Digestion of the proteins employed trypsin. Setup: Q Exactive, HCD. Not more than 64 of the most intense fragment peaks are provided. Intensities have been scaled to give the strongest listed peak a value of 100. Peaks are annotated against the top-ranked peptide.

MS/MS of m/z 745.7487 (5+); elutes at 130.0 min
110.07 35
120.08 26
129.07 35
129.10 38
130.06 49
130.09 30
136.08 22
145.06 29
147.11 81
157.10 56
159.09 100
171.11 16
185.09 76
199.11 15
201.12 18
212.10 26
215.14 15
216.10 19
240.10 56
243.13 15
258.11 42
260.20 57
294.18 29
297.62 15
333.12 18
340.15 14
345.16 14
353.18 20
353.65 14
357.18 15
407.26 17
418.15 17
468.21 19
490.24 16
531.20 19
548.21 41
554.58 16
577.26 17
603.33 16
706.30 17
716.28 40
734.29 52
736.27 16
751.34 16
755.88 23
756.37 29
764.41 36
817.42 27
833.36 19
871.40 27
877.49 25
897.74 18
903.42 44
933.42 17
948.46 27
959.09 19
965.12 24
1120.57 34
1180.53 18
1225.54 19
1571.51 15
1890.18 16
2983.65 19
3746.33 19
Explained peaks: 159.09 [imm(W)], 147.11 [y1], 260.20 [y2], 734.29 [b7], 903.42 [y24(3+)], 548.21 [b6], 716.28 [b7-H2O], 129.10 [y1-H2O], 110.07 [imm(H)], 130.09 [y1-NH3], 145.06 [b2], 817.42 [y7], 948.46 [y8], 136.08 [imm(Y)], 833.36 [b8], 216.10 [b3], 333.12 [int(ATC[Carbamidomethyl])], 418.15 [int(C[Carbamidomethyl]AW)], 603.33 [y5], 490.24 [y4], 345.16 [int(NVM)]
Likeliest peptide: SGATC[Carbamidomethyl]AWVPSPTGATLHAMHYHETNVMDVLDN[Deamidated]IK
Confidence: very likely
Could also be: none found
Chemical formula: C161H246N44O52S3
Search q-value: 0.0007
Observed mass: 3723.707 Da
Residues the ladder does not order: S1-G2, T4-A6, P9-S10, P11-V26, D28-V29, D31-N32